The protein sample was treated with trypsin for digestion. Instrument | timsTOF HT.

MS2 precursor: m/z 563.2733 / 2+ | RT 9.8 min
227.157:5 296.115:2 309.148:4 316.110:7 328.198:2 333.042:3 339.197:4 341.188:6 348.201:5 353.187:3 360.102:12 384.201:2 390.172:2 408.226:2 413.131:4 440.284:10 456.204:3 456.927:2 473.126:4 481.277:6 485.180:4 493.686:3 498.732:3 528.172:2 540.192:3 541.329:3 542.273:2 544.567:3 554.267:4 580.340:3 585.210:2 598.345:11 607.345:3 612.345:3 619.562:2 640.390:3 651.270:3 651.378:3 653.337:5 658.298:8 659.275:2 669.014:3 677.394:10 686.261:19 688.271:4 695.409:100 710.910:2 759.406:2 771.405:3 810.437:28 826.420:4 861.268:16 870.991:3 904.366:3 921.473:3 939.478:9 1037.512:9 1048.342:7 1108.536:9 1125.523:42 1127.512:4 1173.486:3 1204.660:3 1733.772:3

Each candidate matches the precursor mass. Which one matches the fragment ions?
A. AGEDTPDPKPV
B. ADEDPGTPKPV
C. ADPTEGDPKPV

It's B: ADEDPGTPKPV.

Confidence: 0.99
Labelled peaks:
316.110: b3
339.197: y7-H2O^2+
348.201: y7^2+
360.102: int DED
413.131: b4-H2O
440.284: y4
456.204: b9^2+
481.277: int PGTPK
541.329: y5
554.267: precursor-H2O^2+
580.340: y6-H2O
585.210: b6
598.345: y6
677.394: y7-H2O
686.261: b7
695.409: y7
810.437: y8
921.473: y9-H2O
939.478: y9